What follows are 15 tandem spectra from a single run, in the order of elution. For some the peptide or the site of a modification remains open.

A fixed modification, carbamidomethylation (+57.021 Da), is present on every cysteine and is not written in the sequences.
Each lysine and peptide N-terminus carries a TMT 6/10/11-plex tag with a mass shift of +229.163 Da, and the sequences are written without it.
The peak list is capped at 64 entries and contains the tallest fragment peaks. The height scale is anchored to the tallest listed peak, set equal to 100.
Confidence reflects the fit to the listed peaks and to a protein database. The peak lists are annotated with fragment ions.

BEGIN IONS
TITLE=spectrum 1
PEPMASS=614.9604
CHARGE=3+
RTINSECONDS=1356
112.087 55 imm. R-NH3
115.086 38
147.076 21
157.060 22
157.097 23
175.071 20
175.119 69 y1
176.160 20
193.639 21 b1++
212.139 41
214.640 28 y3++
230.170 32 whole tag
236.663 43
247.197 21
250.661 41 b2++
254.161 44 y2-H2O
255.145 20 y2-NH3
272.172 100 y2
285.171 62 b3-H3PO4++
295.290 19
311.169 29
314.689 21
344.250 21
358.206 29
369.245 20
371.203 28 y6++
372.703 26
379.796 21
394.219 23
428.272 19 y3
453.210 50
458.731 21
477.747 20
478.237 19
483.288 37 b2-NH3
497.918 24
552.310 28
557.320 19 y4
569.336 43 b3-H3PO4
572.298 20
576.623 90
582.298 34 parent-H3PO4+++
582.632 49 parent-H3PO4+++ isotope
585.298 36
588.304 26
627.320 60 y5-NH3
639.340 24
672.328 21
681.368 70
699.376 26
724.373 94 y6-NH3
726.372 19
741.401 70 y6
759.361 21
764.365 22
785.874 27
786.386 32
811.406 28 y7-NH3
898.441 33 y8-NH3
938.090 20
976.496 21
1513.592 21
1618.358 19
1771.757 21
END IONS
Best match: RNS[Phospho]SSSSSPSERPR
Match probability: 0.85
Other possibilities: RNSS[Phospho]SSSSPSERPR - 0.05
Matched intensity: 46%
Bonds covered: 7 of 13
Source protein: Echinoderm microtubule-associated protein-like 3 (EML3, Q32P44)
Protein positions: 154-167
Neutral mass: 1841.859 Da
Residues the ladder does not order: S3-S8, P9-S10

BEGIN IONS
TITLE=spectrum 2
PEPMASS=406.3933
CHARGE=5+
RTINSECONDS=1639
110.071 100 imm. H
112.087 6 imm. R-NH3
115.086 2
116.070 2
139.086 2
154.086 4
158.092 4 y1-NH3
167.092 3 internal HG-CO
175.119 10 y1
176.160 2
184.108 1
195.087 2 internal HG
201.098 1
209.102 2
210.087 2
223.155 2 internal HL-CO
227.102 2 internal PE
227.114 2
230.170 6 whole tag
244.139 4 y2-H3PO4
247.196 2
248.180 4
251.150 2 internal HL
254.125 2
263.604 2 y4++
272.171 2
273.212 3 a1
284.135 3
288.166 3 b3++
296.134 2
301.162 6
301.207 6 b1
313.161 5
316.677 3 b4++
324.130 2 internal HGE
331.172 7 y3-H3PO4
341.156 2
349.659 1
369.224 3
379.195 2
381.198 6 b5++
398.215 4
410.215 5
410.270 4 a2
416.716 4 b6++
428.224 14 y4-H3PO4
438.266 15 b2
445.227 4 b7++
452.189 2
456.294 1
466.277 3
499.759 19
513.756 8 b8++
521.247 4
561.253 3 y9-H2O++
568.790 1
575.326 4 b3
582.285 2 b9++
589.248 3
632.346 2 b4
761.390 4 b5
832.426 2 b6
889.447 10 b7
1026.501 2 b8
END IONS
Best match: AHHGEAGHHLPEPSS[Phospho]R
Match probability: 0.85
Other possibilities: AHHGEAGHHLPEPS[Phospho]SR - 0.15
Matched intensity: 72%
Bonds covered: 11 of 15
Source protein: Stanniocalcin-2 (STC2, O76061)
Protein positions: 237-252
Neutral mass: 2026.930 Da
Residues the ladder does not order: L10-E12, P13-S15

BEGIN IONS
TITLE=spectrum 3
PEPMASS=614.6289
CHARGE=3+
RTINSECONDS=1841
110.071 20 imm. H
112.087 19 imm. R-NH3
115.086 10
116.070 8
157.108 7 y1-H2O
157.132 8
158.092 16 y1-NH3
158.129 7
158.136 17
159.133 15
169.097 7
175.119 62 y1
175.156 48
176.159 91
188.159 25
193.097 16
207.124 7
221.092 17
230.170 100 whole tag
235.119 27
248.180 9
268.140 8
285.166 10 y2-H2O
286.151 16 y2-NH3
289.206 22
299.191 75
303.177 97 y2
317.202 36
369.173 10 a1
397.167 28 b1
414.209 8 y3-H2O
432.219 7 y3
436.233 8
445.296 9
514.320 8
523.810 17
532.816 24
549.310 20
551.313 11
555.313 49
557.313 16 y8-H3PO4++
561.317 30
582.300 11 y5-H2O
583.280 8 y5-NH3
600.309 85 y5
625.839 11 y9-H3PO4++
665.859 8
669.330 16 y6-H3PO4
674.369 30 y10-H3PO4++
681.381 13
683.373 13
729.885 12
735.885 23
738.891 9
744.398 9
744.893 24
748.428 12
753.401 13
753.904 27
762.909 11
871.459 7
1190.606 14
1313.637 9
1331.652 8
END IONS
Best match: S[Phospho]PHSKS[Phospho]PAEQR
Match probability: 0.95
Other possibilities: nothing close
Matched intensity: 41%
Bonds covered: 5 of 10
Source protein: Serine/threonine-protein kinase A-Raf (ARAF, P10398)
Protein positions: 269-279
Neutral mass: 1840.865 Da
Residues the ladder does not order: P2-S6, P7-A8

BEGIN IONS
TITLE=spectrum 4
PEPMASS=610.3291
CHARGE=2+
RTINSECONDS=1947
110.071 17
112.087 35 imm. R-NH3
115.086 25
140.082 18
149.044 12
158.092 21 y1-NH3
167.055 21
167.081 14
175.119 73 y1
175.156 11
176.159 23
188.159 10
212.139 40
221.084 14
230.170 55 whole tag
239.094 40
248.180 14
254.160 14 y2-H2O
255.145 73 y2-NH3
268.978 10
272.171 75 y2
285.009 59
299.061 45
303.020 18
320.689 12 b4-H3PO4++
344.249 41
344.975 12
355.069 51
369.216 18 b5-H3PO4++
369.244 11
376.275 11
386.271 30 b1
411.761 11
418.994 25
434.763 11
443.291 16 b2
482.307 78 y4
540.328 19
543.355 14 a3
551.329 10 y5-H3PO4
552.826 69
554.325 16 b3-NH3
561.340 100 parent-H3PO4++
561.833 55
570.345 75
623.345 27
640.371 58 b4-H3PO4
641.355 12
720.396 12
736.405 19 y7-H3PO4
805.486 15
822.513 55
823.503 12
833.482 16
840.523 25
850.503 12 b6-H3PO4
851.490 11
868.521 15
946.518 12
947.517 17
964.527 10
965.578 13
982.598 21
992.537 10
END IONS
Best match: RGQS[Phospho]PLPR
Match probability: 0.99
Other possibilities: nothing close
Matched intensity: 41%
Bonds covered: 5 of 7
Source protein: U6 snRNA phosphodiesterase 1 (USB1, Q9BQ65)
Protein positions: 33-40
Neutral mass: 1218.644 Da
Residues the ladder does not order: Q3-S4, P5-L6

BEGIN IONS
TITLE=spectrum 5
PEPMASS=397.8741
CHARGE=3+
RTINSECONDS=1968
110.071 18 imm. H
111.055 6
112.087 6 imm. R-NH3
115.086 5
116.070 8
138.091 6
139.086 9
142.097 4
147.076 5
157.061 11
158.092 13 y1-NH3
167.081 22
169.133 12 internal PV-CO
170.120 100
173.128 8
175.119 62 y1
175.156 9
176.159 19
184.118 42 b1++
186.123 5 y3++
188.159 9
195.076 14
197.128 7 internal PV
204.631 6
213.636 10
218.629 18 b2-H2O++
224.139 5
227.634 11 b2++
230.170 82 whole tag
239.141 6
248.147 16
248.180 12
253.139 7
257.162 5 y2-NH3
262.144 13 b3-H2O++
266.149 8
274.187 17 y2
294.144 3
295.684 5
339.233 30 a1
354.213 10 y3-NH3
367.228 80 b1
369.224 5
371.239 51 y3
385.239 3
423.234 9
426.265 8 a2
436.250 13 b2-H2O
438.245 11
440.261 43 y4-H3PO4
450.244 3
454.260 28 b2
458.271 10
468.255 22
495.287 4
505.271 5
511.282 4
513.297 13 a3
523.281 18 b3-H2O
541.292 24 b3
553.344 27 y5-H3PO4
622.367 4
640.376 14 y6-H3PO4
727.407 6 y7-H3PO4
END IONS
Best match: HSSIS[Phospho]PVR
Match probability: 0.95
Other possibilities: nothing close
Matched intensity: 63%
Bonds covered: 6 of 7
Source protein: Cyclin-dependent kinase 12 (CDK12, Q9NYV4)
Protein positions: 381-388
Neutral mass: 1190.600 Da
Residues the ladder does not order: I4-S5

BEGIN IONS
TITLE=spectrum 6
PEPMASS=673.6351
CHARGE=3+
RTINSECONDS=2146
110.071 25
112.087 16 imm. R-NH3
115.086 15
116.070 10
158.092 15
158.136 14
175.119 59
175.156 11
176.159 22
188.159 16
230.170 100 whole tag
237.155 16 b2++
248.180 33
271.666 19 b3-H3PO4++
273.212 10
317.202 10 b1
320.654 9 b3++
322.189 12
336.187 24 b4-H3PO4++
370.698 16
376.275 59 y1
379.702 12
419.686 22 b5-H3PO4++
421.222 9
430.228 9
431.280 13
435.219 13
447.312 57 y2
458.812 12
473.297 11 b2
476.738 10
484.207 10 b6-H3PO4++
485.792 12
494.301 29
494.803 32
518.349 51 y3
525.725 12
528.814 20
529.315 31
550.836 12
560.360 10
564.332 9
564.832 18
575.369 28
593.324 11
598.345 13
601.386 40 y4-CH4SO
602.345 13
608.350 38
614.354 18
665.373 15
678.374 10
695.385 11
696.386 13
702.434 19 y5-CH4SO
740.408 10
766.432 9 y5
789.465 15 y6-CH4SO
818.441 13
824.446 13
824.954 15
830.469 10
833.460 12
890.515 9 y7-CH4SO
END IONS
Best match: SRS[Phospho]ES[Phospho]ETSTM[Oxidation]AAK
Match probability: 0.95
Other possibilities: nothing close
Matched intensity: 39%
Bonds covered: 7 of 12
Source protein: Protein ARK2N (ARK2N, Q96B23)
Protein positions: 143-155
Neutral mass: 2017.883 Da
Residues the ladder does not order: E4-S8, T9-M10

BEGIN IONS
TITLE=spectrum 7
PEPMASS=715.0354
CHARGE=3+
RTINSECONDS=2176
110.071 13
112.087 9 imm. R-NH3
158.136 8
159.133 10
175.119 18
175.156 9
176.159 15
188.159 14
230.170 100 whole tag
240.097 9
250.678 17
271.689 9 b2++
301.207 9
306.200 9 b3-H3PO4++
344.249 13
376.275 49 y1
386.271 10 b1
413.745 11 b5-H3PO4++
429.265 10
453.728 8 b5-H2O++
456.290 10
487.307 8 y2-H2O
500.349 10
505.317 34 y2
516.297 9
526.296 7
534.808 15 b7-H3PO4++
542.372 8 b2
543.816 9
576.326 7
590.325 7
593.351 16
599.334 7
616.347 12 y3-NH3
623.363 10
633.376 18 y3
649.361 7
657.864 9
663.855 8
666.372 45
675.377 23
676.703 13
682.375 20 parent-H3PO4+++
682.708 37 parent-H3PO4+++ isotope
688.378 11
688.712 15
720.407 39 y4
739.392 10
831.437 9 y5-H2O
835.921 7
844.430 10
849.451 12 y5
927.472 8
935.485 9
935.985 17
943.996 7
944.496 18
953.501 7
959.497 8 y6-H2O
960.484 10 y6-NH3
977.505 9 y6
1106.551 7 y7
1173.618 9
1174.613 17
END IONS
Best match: RRS[Phospho]QSIEQESQEK
Match probability: 0.80
Other possibilities: RRSQS[Phospho]IEQESQEK - 0.15
Source protein: Pre-mRNA-splicing factor 38B (PRPF38B, Q5VTL8)
Protein positions: 525-537
Neutral mass: 2142.084 Da

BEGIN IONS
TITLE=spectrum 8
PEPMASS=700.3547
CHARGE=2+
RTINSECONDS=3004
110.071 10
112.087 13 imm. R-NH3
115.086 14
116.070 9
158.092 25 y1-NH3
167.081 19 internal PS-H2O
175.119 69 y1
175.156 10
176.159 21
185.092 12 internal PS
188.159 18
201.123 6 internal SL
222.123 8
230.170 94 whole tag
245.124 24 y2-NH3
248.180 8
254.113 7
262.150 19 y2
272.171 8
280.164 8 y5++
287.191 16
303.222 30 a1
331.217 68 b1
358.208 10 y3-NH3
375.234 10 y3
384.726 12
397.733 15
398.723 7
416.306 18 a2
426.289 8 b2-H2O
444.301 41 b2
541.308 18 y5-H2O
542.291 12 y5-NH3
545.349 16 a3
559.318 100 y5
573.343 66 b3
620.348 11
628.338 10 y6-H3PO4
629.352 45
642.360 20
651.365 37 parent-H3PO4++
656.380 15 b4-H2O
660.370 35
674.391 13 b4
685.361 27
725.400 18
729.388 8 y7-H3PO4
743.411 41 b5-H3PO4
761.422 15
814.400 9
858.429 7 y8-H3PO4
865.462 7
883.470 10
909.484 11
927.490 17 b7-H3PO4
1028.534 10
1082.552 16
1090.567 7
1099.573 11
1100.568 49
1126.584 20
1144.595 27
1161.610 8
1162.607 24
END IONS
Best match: TIETS[Phospho]PSLSR
Match probability: 0.95
Other possibilities: nothing close
Matched intensity: 61%
Bonds covered: 8 of 9
Source protein: Fanconi anemia group I protein (FANCI, Q9NVI1)
Protein positions: 403-412
Neutral mass: 1398.695 Da
Residues the ladder does not order: P6-S7

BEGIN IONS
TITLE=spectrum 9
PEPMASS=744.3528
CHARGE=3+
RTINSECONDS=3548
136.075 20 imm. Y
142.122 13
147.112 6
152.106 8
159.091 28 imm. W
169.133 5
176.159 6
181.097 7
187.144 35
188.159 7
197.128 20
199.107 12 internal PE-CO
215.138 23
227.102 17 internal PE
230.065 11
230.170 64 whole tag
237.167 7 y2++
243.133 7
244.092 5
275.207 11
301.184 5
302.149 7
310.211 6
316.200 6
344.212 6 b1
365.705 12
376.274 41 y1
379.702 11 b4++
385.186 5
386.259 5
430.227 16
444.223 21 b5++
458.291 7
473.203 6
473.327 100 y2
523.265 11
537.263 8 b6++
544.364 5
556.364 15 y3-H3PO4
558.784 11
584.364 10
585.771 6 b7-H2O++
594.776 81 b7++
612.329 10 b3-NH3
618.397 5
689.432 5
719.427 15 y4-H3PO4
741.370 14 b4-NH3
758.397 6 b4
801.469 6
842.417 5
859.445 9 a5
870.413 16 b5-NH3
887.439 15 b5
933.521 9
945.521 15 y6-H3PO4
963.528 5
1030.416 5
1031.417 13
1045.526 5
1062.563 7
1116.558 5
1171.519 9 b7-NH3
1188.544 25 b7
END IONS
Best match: NREEEWDPEYT[Phospho]PK
Match probability: 0.99
Other possibilities: nothing close
Matched intensity: 62%
Bonds covered: 7 of 12
Source protein: Thyroid hormone receptor-associated protein 3 (THRAP3, Q9Y2W1)
Protein positions: 864-876
Neutral mass: 2230.037 Da
Residues the ladder does not order: R2-E4, P8-T11

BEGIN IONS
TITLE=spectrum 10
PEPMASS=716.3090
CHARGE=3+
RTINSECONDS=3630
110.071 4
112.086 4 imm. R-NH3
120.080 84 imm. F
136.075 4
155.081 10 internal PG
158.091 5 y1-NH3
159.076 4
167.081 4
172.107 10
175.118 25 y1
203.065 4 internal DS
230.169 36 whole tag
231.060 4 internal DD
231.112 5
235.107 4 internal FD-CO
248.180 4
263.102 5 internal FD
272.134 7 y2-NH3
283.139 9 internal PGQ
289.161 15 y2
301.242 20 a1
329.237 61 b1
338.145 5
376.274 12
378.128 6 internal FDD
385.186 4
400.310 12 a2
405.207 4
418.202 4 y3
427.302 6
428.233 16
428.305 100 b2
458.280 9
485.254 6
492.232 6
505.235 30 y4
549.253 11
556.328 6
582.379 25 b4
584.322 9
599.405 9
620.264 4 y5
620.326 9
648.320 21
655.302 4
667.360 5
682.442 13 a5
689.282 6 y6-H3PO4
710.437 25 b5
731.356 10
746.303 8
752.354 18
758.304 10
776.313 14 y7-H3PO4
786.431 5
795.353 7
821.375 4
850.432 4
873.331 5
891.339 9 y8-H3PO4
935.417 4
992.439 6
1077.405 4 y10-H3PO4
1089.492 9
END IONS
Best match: VVPGQFDDADSS[Phospho]DSENR
Match probability: 0.80
Other possibilities: VVPGQFDDADS[Phospho]SDSENR - 0.15
Source protein: Serine/threonine-protein kinase RIO1 (RIOK1, Q9BRS2)
Protein positions: 11-27
Neutral mass: 2145.905 Da

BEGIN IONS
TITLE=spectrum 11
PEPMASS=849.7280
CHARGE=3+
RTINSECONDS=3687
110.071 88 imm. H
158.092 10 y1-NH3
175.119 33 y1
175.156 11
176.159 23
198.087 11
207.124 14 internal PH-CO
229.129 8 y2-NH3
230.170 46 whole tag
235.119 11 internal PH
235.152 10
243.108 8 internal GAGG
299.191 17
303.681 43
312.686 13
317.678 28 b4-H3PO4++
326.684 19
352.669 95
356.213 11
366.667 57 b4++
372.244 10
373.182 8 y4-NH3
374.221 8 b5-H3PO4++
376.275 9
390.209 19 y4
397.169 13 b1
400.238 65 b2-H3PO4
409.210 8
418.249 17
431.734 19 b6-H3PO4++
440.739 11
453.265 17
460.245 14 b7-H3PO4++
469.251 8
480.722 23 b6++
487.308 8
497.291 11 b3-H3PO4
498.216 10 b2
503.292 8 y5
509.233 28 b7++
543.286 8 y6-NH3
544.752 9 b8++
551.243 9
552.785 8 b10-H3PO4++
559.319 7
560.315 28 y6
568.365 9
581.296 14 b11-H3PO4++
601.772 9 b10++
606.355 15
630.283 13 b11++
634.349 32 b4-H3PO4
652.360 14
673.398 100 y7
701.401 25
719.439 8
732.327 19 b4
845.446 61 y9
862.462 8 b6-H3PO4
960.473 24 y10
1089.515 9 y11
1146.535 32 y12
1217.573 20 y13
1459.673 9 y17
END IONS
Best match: S[Phospho]TPHLDGAGGGAAGEDGDLGLGSAR
Match probability: 0.98
Other possibilities: nothing close
Matched intensity: 68%
Bonds covered: 18 of 24
Source protein: Leucine-rich repeat and fibronectin type III domain-containing protein 1 (LRFN1, Q9P244)
Protein positions: 731-755
Neutral mass: 2546.162 Da
Residues the ladder does not order: P3-H4, L5-D6, G17-D18, G22-A24

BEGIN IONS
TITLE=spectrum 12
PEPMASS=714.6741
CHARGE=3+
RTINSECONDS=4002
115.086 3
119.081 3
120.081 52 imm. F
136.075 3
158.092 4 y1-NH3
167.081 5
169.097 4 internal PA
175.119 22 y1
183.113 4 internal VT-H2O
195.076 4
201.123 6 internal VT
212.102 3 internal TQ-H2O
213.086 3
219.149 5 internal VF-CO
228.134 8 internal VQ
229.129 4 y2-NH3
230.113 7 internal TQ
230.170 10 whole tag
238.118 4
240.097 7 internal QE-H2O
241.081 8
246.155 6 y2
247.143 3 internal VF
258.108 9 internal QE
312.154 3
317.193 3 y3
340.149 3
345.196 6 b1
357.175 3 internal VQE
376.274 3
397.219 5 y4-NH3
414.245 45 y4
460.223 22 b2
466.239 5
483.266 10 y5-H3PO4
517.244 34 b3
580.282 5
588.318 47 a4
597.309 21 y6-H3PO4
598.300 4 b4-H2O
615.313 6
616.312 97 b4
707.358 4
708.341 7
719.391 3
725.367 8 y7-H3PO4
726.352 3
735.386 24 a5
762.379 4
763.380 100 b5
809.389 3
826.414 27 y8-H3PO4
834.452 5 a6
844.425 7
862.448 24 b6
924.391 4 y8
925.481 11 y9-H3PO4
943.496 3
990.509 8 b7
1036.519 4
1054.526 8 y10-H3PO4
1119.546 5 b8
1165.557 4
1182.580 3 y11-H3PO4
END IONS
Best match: DDGVFVQEVTQNS[Phospho]PAAR
Match probability: 0.95
Other possibilities: nothing close
Matched intensity: 87%
Bonds covered: 13 of 16
Source protein: Neuroblast differentiation-associated protein AHNAK (AHNAK, Q09666)
Protein positions: 29-45
Neutral mass: 2141.000 Da
Residues the ladder does not order: T10-S13

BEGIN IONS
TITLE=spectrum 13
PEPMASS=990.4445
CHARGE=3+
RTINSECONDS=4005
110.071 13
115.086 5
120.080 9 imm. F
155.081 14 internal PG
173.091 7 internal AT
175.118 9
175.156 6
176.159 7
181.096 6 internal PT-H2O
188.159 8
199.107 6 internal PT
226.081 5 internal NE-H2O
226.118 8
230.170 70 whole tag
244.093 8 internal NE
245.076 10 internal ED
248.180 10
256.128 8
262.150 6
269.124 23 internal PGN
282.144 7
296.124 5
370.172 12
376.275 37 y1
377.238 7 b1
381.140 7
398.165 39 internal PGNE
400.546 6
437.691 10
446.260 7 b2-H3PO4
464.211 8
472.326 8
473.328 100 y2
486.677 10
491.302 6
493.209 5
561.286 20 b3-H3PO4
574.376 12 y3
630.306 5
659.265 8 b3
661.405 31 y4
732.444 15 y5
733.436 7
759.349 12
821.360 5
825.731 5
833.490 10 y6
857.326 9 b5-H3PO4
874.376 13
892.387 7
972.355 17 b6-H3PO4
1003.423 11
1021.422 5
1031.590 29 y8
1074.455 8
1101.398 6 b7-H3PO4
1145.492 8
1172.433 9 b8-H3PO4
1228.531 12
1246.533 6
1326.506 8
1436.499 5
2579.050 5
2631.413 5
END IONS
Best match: FS[Phospho]DS[Phospho]EDEAATVPGNEPTTASTPK
Match probability: 0.98
Other possibilities: nothing close
Matched intensity: 64%
Bonds covered: 9 of 22
Source protein: RNA exonuclease 1 homolog (REXO1, Q8N1G1)
Protein positions: 286-308
Neutral mass: 2968.312 Da
Residues the ladder does not order: S2-D3, S4-E15, P16-T17

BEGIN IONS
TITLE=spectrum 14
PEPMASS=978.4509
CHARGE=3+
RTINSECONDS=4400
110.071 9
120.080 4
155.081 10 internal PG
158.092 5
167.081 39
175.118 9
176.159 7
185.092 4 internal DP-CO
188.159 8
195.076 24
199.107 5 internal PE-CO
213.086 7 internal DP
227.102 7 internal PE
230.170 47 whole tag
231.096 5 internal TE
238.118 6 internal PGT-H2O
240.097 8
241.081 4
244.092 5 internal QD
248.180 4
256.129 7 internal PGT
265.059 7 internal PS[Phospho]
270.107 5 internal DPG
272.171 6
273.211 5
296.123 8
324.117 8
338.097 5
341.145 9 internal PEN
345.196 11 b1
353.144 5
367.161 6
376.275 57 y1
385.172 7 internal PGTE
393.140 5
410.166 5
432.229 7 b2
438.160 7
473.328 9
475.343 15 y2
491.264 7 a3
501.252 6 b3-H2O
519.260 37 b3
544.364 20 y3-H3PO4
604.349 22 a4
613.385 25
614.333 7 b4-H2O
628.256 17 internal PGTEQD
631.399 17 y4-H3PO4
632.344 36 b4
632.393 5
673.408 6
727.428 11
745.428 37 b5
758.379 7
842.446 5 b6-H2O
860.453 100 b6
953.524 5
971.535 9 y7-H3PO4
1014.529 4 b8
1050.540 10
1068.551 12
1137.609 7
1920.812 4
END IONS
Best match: DSSIIDPGTEQDLPS[Phospho]PENSS[Phospho]VK
Match probability: 0.75
Other possibilities: DSSIIDPGT[Phospho]EQDLPSPENSS[Phospho]VK - 0.15
Source protein: Ubiquitin carboxyl-terminal hydrolase 34 (USP34, Q70CQ2)
Protein positions: 3392-3413
Neutral mass: 2932.331 Da

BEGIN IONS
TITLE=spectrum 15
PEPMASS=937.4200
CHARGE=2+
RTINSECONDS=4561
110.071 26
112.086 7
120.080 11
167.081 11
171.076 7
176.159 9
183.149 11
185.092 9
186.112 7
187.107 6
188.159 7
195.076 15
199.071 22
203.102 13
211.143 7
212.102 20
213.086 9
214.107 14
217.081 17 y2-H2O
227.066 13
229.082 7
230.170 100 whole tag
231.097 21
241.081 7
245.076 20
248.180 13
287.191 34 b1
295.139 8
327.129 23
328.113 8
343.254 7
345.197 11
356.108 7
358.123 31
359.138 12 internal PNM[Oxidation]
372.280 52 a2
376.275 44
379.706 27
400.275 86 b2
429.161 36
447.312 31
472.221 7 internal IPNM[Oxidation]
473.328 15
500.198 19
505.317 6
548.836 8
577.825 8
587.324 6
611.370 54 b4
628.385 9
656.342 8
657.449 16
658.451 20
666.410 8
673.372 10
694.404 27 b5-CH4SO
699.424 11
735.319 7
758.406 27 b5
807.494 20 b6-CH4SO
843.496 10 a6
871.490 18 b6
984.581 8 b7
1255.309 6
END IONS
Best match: GIPNM[Oxidation]LLS[Phospho]EEETES
Match probability: 0.85
Other possibilities: something unlisted - 0.15
Matched intensity: 41%
Bonds covered: 6 of 13
Source protein: Multifunctional methyltransferase subunit TRM112-like protein (TRMT112, Q9UI30)
Protein positions: 112-125
Neutral mass: 1872.825 Da
Residues the ladder does not order: P3-N4, S8-S14

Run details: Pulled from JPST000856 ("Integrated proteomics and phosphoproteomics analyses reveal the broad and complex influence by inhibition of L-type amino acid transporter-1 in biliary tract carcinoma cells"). The material is from Homo sapiens. Conditions of this sample: strain: KKU-100; material: biliary tract cancer cells; extract: IMAC phosphopeptide enrichment. Enzyme used for proteolysis: trypsin. Instrument used: Q Exactive.